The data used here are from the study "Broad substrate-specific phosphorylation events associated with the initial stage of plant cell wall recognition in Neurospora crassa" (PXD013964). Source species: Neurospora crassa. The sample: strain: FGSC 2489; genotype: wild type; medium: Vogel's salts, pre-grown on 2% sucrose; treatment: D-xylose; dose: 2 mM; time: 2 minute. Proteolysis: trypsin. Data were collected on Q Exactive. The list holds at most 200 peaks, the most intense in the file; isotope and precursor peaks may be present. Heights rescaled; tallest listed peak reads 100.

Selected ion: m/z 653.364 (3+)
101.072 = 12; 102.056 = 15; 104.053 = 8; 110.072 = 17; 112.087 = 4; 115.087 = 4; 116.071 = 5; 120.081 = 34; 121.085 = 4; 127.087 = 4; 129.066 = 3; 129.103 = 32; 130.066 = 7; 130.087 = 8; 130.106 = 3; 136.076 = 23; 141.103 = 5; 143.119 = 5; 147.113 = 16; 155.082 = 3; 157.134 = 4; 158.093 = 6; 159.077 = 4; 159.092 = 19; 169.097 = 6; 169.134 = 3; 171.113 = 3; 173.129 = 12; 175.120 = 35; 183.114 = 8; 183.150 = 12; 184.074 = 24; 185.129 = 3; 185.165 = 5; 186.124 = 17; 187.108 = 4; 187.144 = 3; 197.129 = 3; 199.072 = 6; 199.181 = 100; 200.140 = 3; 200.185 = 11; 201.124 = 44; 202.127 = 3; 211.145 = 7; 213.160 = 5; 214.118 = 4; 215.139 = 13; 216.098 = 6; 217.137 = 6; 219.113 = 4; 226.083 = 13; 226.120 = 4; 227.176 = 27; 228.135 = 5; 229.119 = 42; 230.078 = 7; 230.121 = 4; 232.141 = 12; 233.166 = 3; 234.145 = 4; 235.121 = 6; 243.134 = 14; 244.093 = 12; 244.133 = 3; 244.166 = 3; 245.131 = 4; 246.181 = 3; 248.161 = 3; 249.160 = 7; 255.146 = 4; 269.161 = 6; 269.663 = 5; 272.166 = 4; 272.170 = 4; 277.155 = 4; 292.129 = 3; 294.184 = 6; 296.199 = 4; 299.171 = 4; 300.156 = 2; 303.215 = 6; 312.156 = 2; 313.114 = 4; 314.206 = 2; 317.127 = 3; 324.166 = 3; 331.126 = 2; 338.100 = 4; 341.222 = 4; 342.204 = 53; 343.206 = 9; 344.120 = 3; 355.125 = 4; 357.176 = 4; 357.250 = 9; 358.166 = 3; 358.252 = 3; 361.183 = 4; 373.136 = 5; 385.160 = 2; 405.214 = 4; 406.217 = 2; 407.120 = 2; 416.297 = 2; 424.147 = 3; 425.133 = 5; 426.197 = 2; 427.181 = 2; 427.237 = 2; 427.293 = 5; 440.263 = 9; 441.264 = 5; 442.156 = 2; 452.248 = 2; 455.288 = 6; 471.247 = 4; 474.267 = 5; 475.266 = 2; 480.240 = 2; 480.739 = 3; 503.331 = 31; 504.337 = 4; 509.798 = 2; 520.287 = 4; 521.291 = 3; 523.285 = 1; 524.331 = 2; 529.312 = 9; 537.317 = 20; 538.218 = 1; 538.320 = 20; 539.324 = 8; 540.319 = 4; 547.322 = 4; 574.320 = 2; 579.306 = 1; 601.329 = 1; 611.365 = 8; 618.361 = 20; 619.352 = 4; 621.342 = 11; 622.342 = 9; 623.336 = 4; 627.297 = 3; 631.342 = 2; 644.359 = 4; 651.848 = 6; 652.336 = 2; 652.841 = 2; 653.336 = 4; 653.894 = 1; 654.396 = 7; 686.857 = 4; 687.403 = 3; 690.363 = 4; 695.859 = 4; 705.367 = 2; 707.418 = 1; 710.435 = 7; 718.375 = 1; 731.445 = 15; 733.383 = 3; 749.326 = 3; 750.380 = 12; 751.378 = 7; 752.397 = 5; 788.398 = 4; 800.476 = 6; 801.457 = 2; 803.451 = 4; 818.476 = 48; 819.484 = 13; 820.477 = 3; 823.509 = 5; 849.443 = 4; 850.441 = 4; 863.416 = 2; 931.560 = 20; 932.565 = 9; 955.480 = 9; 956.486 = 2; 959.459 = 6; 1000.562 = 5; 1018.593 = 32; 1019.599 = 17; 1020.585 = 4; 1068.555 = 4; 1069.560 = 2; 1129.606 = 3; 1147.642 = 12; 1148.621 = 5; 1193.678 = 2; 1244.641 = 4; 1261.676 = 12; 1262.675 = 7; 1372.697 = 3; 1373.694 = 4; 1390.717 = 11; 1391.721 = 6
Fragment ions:
| m/z | ion |
|---|---|
| 175.120 | y1 +R |
| 303.215 | y2 +K |
| 416.297 | y3 +L |
| 503.331 | y4 +S |
| 618.361 | y5 +D |
| 731.445 | y6 +L |
| 818.476 | y7 +S |
| 931.560 | y8 +L |
| 1018.593 | y9 +S |
| 509.798 | y9^2+ |
| 1147.642 | y10 +E |
| 574.320 | y10^2+ |
| 1261.676 | y11 +N |
| 631.342 | y11^2+ |
| 1390.717 | y12 +E |
| 695.859 | y12^2+ |
| 227.176 | b2 +LI |
| 342.204 | b3 +D |
| 455.288 | b4 +L |
| 158.093 | y1-NH3 |
| 200.140 | y3-NH3^2+ |
| 601.329 | y5-NH3 |
| 801.457 | y7-NH3 |
| 1244.641 | y11-NH3 |
| 1372.697 | y12-H2O |
| 1373.694 | y12-NH3 |
| 686.857 | y12-H2O^2+ |
| 199.181 | a2 |
| 314.206 | a3 |
| 427.293 | a4 |
| 313.114 | internal NES-H2O |
| 331.126 | internal NES |
| 355.125 | internal ENE-H2O |
| 357.176 | internal IEN |
| 373.136 | internal ENE |
| 471.247 | internal DLIE |
| 102.056 | immonium E |
| 112.087 | immonium R-NH3 |
| 200.185 | a2 isotope |
| 343.206 | b3 isotope |
| 504.337 | y4 isotope |
| 819.484 | y7 isotope |
| 932.565 | y8 isotope |
| 1019.599 | y9 isotope |
| 1262.675 | y11 isotope |
| 1391.721 | y12 isotope |
Leading candidate: LIDLIENESLSLDSLKR
Chance of being right: 0.99
Mods: none | Elemental formula: C85H148N22O30 | Source protein: Protein cms1 (NCU02169, Q7SEP8) | Residues: 182-198 | Species: Neurospora crassa